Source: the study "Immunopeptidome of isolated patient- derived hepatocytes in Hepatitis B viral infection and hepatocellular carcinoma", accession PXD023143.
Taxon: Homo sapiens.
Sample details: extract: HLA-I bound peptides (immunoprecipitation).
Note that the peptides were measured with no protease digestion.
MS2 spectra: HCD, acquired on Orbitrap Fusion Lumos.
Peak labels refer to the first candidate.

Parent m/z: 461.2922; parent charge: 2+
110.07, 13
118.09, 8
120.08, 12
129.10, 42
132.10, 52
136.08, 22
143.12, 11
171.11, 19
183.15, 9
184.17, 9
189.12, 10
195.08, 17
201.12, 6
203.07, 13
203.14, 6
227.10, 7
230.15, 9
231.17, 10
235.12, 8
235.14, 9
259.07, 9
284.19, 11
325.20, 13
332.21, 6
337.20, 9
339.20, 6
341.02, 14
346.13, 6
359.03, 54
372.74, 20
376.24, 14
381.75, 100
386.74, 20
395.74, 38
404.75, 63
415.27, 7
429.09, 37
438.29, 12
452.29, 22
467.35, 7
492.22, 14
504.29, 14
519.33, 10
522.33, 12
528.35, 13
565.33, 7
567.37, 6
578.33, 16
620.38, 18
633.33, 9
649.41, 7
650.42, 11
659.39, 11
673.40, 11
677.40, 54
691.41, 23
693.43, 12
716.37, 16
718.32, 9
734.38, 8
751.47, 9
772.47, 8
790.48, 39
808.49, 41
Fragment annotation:
- 132.10: y1 +L
- 231.17: y2 +V
- 522.33: y4 +KY
- 650.42: y5 +K
- 751.47: y6 +T
- 376.24: y6^2
- 808.49: y7 +G
- 404.75: y7^2
- 171.11: b2 +LG
- 528.35: b5 +TKK
- 691.41: b6 +Y
- 790.48: b7 +V
- 395.74: b7^2
- 673.40: b6-H2O
- 337.20: b6-H2O^2
- 772.47: b7-H2O
- 386.74: b7-H2O^2
- 143.12: a2
- 452.29: precursor-H2O^2
- 415.27: GTKK internal
- 519.33: KKYV internal
- 136.08: immonium Y
Proposed sequence: LGTKKYVL 99%
Monoisotopic mass: 920.5695 Da | Explained intensity: 41% | Bonds covered: 7 of 7 | Protein: Fatty acyl-CoA reductase 1 (FAR1, Q8WVX9) | Protein positions: 439-446 | Neutral mass: 920.570 Da